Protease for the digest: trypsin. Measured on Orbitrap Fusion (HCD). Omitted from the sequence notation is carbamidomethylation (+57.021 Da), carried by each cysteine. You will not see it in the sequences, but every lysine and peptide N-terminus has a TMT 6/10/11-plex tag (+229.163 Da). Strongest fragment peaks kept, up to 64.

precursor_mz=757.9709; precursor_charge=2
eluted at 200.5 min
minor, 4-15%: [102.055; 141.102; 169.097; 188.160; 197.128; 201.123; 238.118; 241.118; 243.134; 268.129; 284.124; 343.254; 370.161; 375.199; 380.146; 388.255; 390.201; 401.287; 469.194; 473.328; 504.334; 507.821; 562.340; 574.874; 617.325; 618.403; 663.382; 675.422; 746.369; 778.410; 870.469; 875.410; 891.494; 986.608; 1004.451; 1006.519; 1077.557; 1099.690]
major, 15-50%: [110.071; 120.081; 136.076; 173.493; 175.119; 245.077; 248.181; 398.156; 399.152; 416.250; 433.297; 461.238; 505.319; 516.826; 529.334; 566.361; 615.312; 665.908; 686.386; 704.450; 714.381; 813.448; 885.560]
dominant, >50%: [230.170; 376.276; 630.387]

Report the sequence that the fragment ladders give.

With a charge of 2+, the precursor at m/z 757.9709 amounts to 1513.927 Da as a neutral molecule.

y ladder, read from the C-terminal end, beginning with water plus a proton (19.018):
y1 376.276: +357.258 = K(+229.16)
y2 433.297: +57.021 = G
y3 562.340: +129.043 = E
y4 675.422: +113.082 = L/I
y6 885.560: +210.138 = maybe L/I + P; order not shown
y7 986.608: +101.048 = T
y8 1099.690: +113.082 = L/I
MH+ - last y ion: 415.24 = W with the terminal +229.16

b ions read from the N-terminal end; the starting point is a proton (1.007):
b1 416.250: +415.243 = W with the terminal +229.16
b2 529.334: +113.084 = L/I
b3 630.387: +101.053 = T

So far the sequence reads WLT<210.138>LEGK, with masses in place of the unread parts. Each L may be isoleucine.

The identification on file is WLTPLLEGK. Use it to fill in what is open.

PL accounts for the 210.138 gap (calc. 210.137).
Peptide mass: 1513.927 Da (calculated).

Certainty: 0.99
Peaks accounted for: {"y1": 376.28, "y2": 433.30, "y3": 562.34, "y4": 675.42, "y6": 885.56, "y7": 986.61, "y8": 1099.69, "b1": 416.25, "b2": 529.33, "b3": 630.39, "a1": 388.26, "immonium E": 102.06, "tag ion": 230.17}
Probable second peptide in the scan: CAPGVVGPTEADIDFDIIR/3 at m/z 758.72, with y1 175.12, y3 401.29, b2 461.24, b4 615.31, y5 663.38, b5 714.38, y6 778.41, b6 813.45, b7 870.47, y7 891.49, y8 1006.52, y9 1077.56